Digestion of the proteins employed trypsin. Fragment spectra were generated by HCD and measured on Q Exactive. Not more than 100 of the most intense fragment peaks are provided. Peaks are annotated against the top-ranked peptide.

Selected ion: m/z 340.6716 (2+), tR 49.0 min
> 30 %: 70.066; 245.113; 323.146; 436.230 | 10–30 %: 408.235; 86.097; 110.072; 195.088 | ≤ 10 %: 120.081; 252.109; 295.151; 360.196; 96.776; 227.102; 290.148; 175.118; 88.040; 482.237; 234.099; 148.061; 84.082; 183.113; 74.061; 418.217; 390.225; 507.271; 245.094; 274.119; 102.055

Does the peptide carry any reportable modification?
Negative.

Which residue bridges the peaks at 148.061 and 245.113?
The gap equals 97.052 and corresponds to proline (P), which has a residue mass of 97.053.

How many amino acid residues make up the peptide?
7 residues in total.

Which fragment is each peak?
148.06	y1
245.11	y2
195.09	b2
252.11	b3
323.15	b4
436.23	b5
227.10	y2-H2O
234.10	b3-H2O
418.22	b5-H2O
295.15	a4
408.24	a5
70.07	imm. P
86.10	imm. L/I
102.06	imm. E
110.07	imm. H

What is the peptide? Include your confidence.
HGGAIPE
How sure: almost certain

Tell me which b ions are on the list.
b2, b3, b4 and b5.

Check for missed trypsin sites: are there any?
None were missed.

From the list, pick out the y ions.
y1 and y2.